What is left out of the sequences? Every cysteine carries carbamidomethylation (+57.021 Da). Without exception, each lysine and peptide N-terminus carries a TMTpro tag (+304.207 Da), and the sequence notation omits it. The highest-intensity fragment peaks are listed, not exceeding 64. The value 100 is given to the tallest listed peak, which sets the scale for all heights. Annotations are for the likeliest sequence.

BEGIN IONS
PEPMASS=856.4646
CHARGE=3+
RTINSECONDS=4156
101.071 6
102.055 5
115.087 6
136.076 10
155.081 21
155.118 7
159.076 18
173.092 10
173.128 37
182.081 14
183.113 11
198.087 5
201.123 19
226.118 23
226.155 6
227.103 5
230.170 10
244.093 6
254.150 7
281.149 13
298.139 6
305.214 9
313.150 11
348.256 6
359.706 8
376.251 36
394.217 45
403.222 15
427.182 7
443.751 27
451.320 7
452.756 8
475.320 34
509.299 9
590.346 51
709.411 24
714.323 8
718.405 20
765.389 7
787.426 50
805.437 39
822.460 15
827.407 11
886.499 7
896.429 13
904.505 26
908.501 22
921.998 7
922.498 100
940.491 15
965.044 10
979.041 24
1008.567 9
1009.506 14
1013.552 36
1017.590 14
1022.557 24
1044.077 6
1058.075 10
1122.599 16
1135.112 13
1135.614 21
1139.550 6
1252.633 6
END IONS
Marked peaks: 182.08 is y1, 281.15 is y2, 376.25 is b1, 475.32 is b2, 590.35 is b3, 718.41 is b4, 805.44 is b5, 904.51 is b6, 1017.59 is b7, 709.41 is b10^2, 822.46 is b12^2, 922.50 is b14^2, 979.04 is b15^2, 1022.56 is b16^2, 1058.08 is b17^2, 787.43 is b5-H2O, 886.50 is b6-H2O, 1013.55 is b16-H2O^2, 1135.11 is b19-H2O^2, 1135.61 is b19-NH3^2, 348.26 is a1, 155.08 is AT-H2O internal, 159.08 is SA internal, 173.09 is AT internal, 173.13 is LS-CO internal, 183.11 is LS-H2O internal, 201.12 is LS internal, 227.10 is PE internal, 244.09 is DQ internal, 298.14 is PEA internal, 427.18 is PEAE internal, 101.07 is immonium Q, 102.06 is immonium E, 136.08 is immonium Y, 305.21 is whole tag
Candidates, best first:
#1 AVDQSVLLMRPEAELSAATVY	99%
Mods: only the fixed ones
Formula: C107[13C]7H188N26[15N]2O36S
Theoretical neutral mass: 2566.3637 Da
Share of listed intensity explained: 69%
Backbone bonds with an ion: 15 of 20
Measured neutral mass: 2566.372 Da

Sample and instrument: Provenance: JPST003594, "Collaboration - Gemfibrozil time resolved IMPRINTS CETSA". This one is from Homo sapiens. The enzyme used for digestion was trypsin. For these measurements the instrument was Q Exactive and fragmentation was done by HCD.